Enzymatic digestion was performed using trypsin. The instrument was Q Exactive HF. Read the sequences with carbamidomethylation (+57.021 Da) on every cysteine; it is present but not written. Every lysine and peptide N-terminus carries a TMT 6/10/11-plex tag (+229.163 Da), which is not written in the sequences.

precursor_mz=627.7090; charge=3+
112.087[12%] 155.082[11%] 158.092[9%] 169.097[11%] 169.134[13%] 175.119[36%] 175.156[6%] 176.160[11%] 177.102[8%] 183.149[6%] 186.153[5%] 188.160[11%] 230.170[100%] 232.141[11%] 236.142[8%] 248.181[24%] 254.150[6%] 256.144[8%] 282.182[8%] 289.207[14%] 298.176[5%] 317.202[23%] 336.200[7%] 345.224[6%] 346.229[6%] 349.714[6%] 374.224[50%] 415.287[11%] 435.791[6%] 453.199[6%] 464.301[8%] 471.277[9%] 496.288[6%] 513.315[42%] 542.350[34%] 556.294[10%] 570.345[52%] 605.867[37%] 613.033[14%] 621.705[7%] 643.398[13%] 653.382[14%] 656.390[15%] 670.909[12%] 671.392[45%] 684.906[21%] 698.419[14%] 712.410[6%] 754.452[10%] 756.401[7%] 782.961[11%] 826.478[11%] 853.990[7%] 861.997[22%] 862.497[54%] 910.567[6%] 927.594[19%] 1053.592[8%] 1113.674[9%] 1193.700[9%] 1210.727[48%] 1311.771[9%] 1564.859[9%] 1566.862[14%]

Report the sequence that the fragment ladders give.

Taking the precursor at m/z 627.7090 with its charge of 3+, we get a neutral mass of 1880.105 Da.

In the y series, reading runs from the C-terminus and begins at water plus a proton (19.018):
y1 175.119: +156.101 = R
y2 232.141: +57.022 = G
y3 345.224: +113.083 = L/I
y5 513.315: +168.091 = a mass that would fit A + P
y7 927.594: +414.279 = a mass that would fit G + K(+229.16)
y8 1113.674: +186.080 = W
y9 1210.727: +97.053 = P
y10 1311.771: +101.044 = T
MH+ exceeds the last y ion by 569.34, corresponding to unidentified residues

For the b series, read from the N-terminus and start from a proton (1.007):
b1 317.202: +316.195 = S with the terminal +229.16
b2 374.224: +57.022 = G
b3 471.277: +97.053 = P
b4 570.345: +99.068 = V
b5 671.392: +101.047 = T

These singly charged ions give only part of the sequence: SGPVTPW[414.279][168.091]LGR. Read L as L or I.

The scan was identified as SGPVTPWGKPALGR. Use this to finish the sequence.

GK(+229.16) accounts for the 414.279 gap (calc. 414.279).
PA accounts for the 168.091 gap (calc. 168.090).
The peptide's calculated mass is 1880.104 Da.

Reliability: 0.99
Marked peaks:
mz,ion
230.170,tag ion
570.345,b4
374.224,b2
1210.727,y9
671.392,b5
513.315,y5
605.867,y9++
175.119,y1
542.350,a4
317.202,b1
684.906,b9++
927.594,y7
656.390,y10++
653.382,b5-H2O
289.207,a1
698.419,PWGK internal
643.398,a5
112.087,imm(R-NH3)
169.097,PA internal
782.961,y13++
415.287,GK internal
232.141,y2
155.082,GP internal
754.452,y12++
1113.674,y8
158.092,y1-NH3
471.277,b3
1311.771,y10
1193.700,y9-NH3
282.182,PAL internal
464.301,y7++
621.705,precursor-H2O+++
254.150,GPV internal
346.229,a2
496.288,y5-NH3
435.791,y6++
345.224,y3
910.567,y7-NH3
298.176,PVT internal